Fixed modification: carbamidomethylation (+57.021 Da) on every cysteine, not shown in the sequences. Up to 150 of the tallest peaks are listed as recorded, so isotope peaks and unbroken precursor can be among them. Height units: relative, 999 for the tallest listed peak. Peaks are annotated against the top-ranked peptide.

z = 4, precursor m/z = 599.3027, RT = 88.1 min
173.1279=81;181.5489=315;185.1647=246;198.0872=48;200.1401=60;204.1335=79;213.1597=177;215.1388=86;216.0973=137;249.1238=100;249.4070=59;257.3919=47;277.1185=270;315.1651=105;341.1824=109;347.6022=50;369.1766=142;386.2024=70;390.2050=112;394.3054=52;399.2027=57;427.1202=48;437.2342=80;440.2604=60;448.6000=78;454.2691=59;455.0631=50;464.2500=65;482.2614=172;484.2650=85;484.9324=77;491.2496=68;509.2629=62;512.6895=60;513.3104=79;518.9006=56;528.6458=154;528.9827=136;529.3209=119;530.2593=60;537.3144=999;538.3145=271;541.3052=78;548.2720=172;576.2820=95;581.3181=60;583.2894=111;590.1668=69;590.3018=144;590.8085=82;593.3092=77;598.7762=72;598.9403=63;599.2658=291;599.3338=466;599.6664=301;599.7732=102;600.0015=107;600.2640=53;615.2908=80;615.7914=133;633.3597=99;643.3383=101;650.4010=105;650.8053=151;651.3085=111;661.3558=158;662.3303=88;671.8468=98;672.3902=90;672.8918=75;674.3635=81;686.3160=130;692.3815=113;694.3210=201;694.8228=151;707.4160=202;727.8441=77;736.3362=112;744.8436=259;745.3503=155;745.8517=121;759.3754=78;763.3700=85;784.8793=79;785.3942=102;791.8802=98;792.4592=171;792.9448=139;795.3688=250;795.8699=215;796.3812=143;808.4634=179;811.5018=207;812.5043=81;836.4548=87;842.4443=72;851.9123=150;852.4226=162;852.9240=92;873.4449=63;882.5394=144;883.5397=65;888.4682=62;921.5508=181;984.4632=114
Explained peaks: {"399.20": "y6²⁺", "615.29": "y10²⁺", "650.81": "y11²⁺", "694.32": "y12²⁺", "744.84": "y13²⁺", "795.37": "y14²⁺", "851.91": "y15²⁺", "593.31": "b5", "692.38": "b6", "583.29": "y10-CH4SO²⁺", "736.34": "y13-NH3²⁺", "763.37": "y14-CH4SO²⁺", "576.28": "b5-NH3", "674.36": "b6-H2O", "651.31": "y11²⁺ iso1", "694.82": "y12²⁺ iso1", "745.35": "y13²⁺ iso1", "745.85": "y13²⁺ iso2", "795.87": "y14²⁺ iso1"}
Likeliest peptide: QFGFIVLTTSAGIM(ox)DHEEARR [highly likely, 90%]
Mods: oxidation on M14; Molecular formula: C104H164N30O33S; Monoisotopic mass: 2393.1798 Da; Mass error: +0.8 ppm; Bonds covered: 8 of 20; Protein match: Small ribosomal subunit protein uS8 (Rps15a, P62245); Species: Mus musculus; Measured neutral mass: 2393.182 Da; Residues whose order the peaks leave open: Q1-I5, G12-D15, H16-R21

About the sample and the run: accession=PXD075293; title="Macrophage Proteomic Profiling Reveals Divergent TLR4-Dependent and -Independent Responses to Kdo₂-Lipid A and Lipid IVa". The sample derives from Mus musculus. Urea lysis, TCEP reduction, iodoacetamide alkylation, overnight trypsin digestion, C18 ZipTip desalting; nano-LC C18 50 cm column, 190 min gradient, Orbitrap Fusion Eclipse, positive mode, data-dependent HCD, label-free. Enzymatic digestion was performed using trypsin. Fragmentation mode: HCD.